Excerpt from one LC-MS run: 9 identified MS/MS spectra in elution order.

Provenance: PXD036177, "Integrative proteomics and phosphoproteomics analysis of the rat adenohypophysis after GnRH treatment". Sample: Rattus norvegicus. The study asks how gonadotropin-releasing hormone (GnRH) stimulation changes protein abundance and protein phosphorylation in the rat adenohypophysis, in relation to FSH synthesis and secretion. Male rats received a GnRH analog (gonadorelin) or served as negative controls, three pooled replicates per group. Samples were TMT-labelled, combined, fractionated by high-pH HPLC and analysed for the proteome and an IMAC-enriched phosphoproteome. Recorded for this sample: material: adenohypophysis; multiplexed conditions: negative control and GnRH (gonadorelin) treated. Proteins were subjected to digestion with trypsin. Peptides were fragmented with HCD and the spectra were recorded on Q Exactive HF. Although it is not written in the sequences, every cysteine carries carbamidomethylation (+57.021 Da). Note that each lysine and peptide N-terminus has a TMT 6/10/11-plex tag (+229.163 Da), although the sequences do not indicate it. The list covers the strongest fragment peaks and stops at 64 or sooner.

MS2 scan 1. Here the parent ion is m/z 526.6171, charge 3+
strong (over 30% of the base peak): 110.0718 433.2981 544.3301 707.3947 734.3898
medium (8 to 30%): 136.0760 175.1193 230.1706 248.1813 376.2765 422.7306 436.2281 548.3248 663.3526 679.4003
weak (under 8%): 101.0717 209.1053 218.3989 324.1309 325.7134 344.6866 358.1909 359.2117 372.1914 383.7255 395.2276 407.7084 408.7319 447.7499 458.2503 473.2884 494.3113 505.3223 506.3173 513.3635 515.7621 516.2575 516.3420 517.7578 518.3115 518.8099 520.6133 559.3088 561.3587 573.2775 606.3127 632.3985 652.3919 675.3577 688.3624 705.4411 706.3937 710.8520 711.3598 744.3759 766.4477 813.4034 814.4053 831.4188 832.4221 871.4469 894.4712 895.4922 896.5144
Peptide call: GSVAYHADDGK (confidence 0.99)
Modified residues: only the fixed ones
Order not shown by the fragments: G1-V3
Marked peaks:
m/z 110.07: immonium H
m/z 707.39: b5
m/z 544.33: b4
m/z 734.39: y5
m/z 433.30: y2
m/z 663.35: y4
m/z 548.32: y3
m/z 422.73: b6 2+
m/z 230.17: whole tag
m/z 136.08: immonium Y
m/z 376.28: y1
m/z 436.23: y6 2+
m/z 679.40: a5
m/z 473.29: b3
m/z 515.76: b8 2+
m/z 458.25: b7 2+
m/z 520.61: parent-H2O 3+
m/z 573.28: b9 2+
m/z 209.11: int. HA
m/z 871.45: y6
m/z 324.13: int. HAD
m/z 517.76: y7 2+

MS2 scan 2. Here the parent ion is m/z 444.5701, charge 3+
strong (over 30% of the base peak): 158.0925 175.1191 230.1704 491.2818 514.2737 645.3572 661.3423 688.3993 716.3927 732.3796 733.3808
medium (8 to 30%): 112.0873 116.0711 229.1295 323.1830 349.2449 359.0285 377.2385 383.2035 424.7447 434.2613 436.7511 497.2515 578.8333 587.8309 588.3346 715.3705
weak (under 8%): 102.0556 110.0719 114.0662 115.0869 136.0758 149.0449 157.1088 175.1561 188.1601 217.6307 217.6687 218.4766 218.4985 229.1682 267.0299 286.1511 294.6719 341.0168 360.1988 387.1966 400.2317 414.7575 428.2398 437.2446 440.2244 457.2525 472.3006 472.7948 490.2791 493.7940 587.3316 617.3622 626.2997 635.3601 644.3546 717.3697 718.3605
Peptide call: LEYAEHQGR (confidence 0.95)
Modified residues: only the fixed ones
Order not shown by the fragments: L1-E2, E5-H6, Q7-G8
Marked peaks:
m/z 175.12: y1
m/z 230.17: whole tag
m/z 158.09: y1-NH3
m/z 112.09: immonium R-NH3
m/z 110.07: immonium H
m/z 472.30: b2
m/z 136.08: immonium Y
m/z 635.36: b3
m/z 157.11: y1-H2O
m/z 360.20: y3
m/z 102.06: immonium E
m/z 626.30: y5

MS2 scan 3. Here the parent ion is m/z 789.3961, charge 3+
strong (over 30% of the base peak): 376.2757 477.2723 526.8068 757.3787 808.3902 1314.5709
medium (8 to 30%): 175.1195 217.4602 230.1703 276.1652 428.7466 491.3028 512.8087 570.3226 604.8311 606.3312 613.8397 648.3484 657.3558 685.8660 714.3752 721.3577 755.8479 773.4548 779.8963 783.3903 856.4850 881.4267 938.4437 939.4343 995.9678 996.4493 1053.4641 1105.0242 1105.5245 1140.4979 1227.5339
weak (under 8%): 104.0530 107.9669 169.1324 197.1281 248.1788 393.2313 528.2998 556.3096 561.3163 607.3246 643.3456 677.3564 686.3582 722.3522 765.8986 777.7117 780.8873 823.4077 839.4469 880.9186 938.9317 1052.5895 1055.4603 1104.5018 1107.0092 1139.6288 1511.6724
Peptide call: RSPATNPVSSSGGMSDDDK (confidence 0.99)
Modified residues: only the fixed ones
Order not shown by the fragments: R1-N6
Marked peaks:
m/z 526.81: b8 2+
m/z 1314.57: y11
m/z 477.27: b7 2+
m/z 808.39: y5
m/z 376.28: y1
m/z 428.75: b6 2+
m/z 570.32: b9 2+
m/z 856.49: b6
m/z 714.38: b13 2+
m/z 491.30: y2
m/z 996.45: y7
m/z 1053.46: y8
m/z 606.33: y3
m/z 230.17: whole tag
m/z 721.36: y4
m/z 1140.50: y9
m/z 783.39: parent-H2O 3+
m/z 1227.53: y10
m/z 685.87: b12 2+
m/z 779.90: b14 2+
m/z 939.43: y6
m/z 881.43: b16 2+ 13C
m/z 613.84: b10 2+
m/z 657.36: b11 2+
m/z 604.83: b10-H2O 2+
m/z 648.35: b11-H2O 2+
m/z 755.85: y13 2+
m/z 938.44: b17 2+
m/z 880.92: b16 2+
m/z 561.32: b9-H2O 2+
m/z 169.13: int. PV-CO
m/z 938.93: y17-NH3 2+
m/z 823.41: b15 2+
m/z 1139.63: b9
m/z 677.36: b12-NH3 2+
m/z 197.13: int. PV
m/z 104.05: immonium M

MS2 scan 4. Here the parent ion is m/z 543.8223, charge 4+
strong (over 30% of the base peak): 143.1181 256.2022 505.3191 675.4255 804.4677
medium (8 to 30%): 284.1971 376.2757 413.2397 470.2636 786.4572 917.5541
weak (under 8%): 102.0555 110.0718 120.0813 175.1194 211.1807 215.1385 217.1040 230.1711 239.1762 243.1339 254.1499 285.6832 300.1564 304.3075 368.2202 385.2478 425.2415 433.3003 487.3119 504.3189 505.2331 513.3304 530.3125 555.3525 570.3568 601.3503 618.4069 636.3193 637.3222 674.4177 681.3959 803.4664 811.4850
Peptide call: ATQAPLHSVVQQLHGK (confidence 0.90)
Modified residues: only the fixed ones
Protein match: Ribosomal protein S6 kinase alpha-1 (Rps6ka1, Q63531)
Order not shown by the fragments: A1-Q3, P5-L6, H7-Q11, Q12-L13
Marked peaks:
m/z 376.28: y1
m/z 786.46: y12 2+
m/z 230.17: whole tag
m/z 110.07: immonium H
m/z 433.30: y2
m/z 570.36: y3
m/z 601.35: b4
m/z 681.40: b11 2+
m/z 530.31: b3
m/z 285.68: y3 2+
m/z 811.49: b6

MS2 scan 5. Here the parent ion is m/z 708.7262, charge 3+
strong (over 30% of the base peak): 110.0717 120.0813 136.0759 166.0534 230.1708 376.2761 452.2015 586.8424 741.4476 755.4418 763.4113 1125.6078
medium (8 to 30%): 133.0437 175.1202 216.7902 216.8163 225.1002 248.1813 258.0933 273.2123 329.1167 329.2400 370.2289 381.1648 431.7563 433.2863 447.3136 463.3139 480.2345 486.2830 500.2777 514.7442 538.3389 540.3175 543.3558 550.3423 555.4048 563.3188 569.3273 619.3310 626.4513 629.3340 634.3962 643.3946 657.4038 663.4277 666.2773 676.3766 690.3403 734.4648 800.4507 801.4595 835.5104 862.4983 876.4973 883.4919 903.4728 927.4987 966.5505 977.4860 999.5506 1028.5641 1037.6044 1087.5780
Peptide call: LGPHIDHPCLPLAEAVR (confidence 0.90)
Modified residues: only the fixed ones
Protein match: E3 ubiquitin-protein ligase TRIM56 (Trim56, A6J044)
Order not shown by the fragments: L1-H4, I5-D6, C9-L10, P11-V16
Marked peaks:
m/z 110.07: immonium H
m/z 230.17: whole tag
m/z 1125.61: y10
m/z 755.44: y7
m/z 862.50: b6
m/z 563.32: y10 2+
m/z 999.55: b7
m/z 500.28: b7 2+
m/z 431.76: b6 2+
m/z 175.12: y1
m/z 133.04: immonium C(cam)
m/z 1028.56: y9
m/z 634.40: b4

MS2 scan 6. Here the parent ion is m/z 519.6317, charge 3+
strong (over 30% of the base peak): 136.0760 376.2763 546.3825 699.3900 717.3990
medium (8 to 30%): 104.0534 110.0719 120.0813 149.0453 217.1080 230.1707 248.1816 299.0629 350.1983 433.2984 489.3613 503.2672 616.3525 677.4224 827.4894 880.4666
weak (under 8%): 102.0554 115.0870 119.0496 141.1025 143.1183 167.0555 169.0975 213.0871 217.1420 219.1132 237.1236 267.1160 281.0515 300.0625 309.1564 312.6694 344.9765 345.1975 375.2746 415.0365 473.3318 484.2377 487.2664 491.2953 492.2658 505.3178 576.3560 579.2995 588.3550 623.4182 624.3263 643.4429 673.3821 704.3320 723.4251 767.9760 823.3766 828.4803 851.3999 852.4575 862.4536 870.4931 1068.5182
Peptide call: DTGITYMGIK (confidence 0.99)
Modified residues: only the fixed ones
Protein match: Dual specificity protein phosphatase (Dusp3, A0ABK0LDS2)
Order not shown by the fragments: T2-G3
Marked peaks:
m/z 136.08: immonium Y
m/z 546.38: y3
m/z 376.28: y1
m/z 699.39: b5-H2O
m/z 717.40: b5
m/z 616.35: b4
m/z 104.05: immonium M
m/z 503.27: b3
m/z 677.42: y4
m/z 880.47: b6
m/z 230.17: whole tag
m/z 489.36: y2
m/z 862.45: b6-H2O
m/z 345.20: b1
m/z 588.36: a4
m/z 1068.52: b8

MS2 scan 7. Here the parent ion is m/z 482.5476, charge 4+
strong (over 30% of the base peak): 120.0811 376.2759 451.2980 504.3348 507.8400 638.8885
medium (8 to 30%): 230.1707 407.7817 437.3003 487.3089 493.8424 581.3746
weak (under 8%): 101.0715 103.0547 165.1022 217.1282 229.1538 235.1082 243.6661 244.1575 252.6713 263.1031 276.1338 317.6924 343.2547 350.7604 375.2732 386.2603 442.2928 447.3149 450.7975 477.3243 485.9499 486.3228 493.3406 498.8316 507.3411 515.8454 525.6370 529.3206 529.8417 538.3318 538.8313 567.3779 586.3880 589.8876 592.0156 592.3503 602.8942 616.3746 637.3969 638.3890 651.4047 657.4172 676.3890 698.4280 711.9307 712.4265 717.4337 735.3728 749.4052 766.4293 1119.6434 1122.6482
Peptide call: LKNSLFDFQK (confidence 0.99)
Modified residues: only the fixed ones
Protein match: Fibrinogen alpha chain (Fga, P06399)
Order not shown by the fragments: none
Marked peaks:
m/z 120.08: immonium F
m/z 638.89: b7 2+
m/z 376.28: y1
m/z 451.30: b4 2+
m/z 507.84: b5 2+
m/z 504.33: y2
m/z 487.31: y2-NH3
m/z 230.17: whole tag
m/z 407.78: b3 2+
m/z 581.37: b6 2+
m/z 235.11: int. FD-CO
m/z 651.40: y3
m/z 263.10: int. FD
m/z 101.07: immonium Q
m/z 244.16: y2-NH3 2+
m/z 442.29: b4-H2O 2+
m/z 766.43: y4
m/z 350.76: b2 2+
m/z 712.43: b8 2+
m/z 486.32: y2-H2O
m/z 252.67: y2 2+
m/z 498.83: b5-H2O 2+
m/z 276.13: int. FQ
m/z 749.41: y4-NH3
m/z 343.25: b1
m/z 317.69: y3-NH3 2+

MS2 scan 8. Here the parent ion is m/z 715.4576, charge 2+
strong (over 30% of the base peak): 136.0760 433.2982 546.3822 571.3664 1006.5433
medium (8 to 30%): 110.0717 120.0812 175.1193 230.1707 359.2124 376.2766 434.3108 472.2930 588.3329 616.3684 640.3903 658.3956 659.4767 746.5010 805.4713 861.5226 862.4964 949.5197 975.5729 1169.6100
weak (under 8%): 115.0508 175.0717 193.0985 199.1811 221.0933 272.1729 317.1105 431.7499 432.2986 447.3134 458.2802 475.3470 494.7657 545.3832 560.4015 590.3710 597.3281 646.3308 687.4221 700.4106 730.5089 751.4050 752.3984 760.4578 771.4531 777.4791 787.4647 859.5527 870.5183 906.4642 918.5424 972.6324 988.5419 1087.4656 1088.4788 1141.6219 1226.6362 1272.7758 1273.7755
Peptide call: EVLEAVLAK (confidence 0.99)
Modified residues: only the fixed ones
Protein match: Fucose kinase (Fcsk, A0ABK0LNN2)
Order not shown by the fragments: none
Marked peaks:
m/z 571.37: b3
m/z 659.48: y4
m/z 376.28: y1
m/z 230.17: whole tag
m/z 359.21: b1
m/z 447.31: y2
m/z 771.45: b5
m/z 458.28: b2
m/z 870.52: b6
m/z 730.51: y5
m/z 700.41: b4
m/z 560.40: y3
m/z 972.63: y7
m/z 859.55: y6

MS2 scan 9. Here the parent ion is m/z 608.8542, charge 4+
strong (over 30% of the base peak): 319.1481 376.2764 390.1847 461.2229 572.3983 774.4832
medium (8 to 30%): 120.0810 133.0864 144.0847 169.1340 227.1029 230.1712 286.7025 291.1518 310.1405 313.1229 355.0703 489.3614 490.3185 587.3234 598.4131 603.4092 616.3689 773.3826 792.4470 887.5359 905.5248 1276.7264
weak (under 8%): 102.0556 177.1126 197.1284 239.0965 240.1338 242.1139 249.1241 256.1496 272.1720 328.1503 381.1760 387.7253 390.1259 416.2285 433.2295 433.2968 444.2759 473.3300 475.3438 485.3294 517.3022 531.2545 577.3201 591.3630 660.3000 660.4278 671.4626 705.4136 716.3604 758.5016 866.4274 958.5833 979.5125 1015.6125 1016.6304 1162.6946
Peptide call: FLLGNLAGFNPETASVPVK (confidence 0.99)
Modified residues: only the fixed ones
Protein match: Isoleucine--tRNA ligase, mitochondrial (Iars2, A0A0G2K261)
Order not shown by the fragments: F1-L2, L6-A7, P11-A14
Marked peaks:
m/z 572.40: y3
m/z 774.48: b5
m/z 376.28: y1
m/z 120.08: immonium F
m/z 286.70: y3 2+
m/z 490.32: b2
m/z 603.41: b3
m/z 230.17: whole tag
m/z 310.14: int. PET-H2O
m/z 1276.73: b10
m/z 660.43: b4
m/z 475.34: y2
m/z 102.06: immonium E
m/z 758.50: y5
m/z 958.58: b7
m/z 1015.61: b8
m/z 671.46: y4
m/z 1162.69: b9
m/z 328.15: int. PET